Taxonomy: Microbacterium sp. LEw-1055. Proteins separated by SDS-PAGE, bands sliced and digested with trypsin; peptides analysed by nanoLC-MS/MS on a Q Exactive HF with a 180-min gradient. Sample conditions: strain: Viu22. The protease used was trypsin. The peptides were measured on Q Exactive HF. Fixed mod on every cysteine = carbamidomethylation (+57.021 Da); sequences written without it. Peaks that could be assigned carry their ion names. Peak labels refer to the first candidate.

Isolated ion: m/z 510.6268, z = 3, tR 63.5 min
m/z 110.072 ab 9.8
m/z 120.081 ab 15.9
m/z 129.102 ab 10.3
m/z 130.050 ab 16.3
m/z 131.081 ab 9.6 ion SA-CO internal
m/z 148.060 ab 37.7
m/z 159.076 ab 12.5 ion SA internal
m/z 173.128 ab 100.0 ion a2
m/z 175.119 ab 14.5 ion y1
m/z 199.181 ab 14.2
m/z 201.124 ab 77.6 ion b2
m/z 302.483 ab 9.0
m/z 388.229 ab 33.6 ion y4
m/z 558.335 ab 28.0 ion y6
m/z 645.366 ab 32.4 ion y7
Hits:
* TVLIAGATSASGLAAAR (prob. 90%)
Elemental formula: C65H116N20O22
Monoisotopic mass: 1528.8573 Da
Precursor error: +0.8 ppm
Stretches of unproven order: T1-V2, L3-A10, G12-L13